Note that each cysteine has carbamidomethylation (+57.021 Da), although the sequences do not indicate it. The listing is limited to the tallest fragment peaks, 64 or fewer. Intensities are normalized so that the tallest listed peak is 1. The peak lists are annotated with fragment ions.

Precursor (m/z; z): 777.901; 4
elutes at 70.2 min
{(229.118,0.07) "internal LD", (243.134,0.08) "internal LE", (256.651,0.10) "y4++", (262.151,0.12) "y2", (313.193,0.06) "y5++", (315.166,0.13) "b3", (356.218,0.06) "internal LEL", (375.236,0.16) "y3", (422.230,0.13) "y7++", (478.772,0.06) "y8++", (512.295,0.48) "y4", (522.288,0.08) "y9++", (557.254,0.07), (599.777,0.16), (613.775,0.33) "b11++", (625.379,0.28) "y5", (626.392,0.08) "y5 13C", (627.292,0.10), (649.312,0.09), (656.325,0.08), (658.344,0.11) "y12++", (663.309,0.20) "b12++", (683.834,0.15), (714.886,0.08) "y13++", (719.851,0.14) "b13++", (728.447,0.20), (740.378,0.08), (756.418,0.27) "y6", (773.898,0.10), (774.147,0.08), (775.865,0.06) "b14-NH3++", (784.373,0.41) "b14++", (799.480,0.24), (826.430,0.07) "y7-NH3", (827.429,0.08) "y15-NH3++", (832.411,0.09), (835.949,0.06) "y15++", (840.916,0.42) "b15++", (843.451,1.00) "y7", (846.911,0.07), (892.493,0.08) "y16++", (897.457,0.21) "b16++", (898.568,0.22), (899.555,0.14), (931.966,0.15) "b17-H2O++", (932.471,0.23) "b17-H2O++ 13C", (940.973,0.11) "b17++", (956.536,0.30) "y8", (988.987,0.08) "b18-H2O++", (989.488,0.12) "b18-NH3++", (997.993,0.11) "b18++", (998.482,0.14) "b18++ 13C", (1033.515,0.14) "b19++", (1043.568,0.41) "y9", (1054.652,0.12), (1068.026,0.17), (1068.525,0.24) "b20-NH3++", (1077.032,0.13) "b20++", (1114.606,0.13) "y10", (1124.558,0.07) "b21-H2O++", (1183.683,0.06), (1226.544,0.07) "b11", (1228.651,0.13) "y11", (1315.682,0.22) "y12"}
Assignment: NSLDSVSDRDHVLELLSNASISMIHLSR (confidence 99%)
Mods: none
Formula: C130H218N40O46S
Theoretical neutral mass: 3107.5670 Da
Share of listed intensity explained: 79%
Bonds covered: 17 of 27
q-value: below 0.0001
Protein: Argininosuccinate lyase (argH, Q7MYD9)
Residues: 224-251
Observed mass: 3107.575 Da
Order not fixed by the main ion series: N1-L3, D4-H11, S27-R28

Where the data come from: Material from Photorhabdus laumondii was analysed. Cell pellets lysed in deoxycholate buffer, reduced with TCEP, alkylated with chloroacetamide, trypsin digested, desalted on C18 spin columns; nanoLC C18 30 min gradient on Q Exactive Plus, label-free quantification. The digesting enzyme was trypsin.